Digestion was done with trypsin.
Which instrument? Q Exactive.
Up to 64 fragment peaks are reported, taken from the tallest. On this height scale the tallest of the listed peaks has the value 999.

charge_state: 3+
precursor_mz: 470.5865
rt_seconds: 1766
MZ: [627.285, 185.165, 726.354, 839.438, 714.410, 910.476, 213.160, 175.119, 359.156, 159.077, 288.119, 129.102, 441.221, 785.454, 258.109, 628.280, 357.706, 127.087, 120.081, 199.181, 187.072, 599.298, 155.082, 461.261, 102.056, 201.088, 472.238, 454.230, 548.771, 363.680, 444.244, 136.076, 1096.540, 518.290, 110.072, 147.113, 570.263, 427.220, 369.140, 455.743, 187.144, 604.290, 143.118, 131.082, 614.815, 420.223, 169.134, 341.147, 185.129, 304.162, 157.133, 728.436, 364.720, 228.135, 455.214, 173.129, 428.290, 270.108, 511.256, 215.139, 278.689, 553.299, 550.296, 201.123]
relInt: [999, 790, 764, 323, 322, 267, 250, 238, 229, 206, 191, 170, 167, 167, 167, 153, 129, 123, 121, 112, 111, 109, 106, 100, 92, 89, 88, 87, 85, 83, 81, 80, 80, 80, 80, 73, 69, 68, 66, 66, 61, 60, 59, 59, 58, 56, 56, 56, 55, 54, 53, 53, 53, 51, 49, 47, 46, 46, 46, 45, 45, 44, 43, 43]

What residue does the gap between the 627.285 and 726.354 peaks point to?
The spacing comes out at 99.069. That corresponds to valine (V), residue mass 99.068.

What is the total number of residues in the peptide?
Number of residues: 13.

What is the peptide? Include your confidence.
VLTGEALVGEHER
Certainty: very high, 99%
Lower-ranked matches: none found

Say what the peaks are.
mz,ion
102.056,immonium E
110.072,immonium H
131.082,int(TG-CO)
157.133,int(AL-CO)
159.077,int(TG)
175.119,y1
185.129,int(AL)
185.165,a2
187.072,int(GE)
187.144,int(LT-CO)
201.088,int(EA)
213.160,b2
215.139,int(LT)
258.109,int(GEA)
270.108,int(TGE-H2O)
288.119,int(TGE)
304.162,y2
359.156,int(TGEA)
363.680,y6^2
420.223,y7^2
441.221,y3
455.743,y8^2
511.256,y9-H2O^2
548.771,y10^2
553.299,b6-H2O
570.263,y4
599.298,y11^2
627.285,y5
726.354,y6
839.438,y7
910.476,y8
1096.540,y10

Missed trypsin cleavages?
No.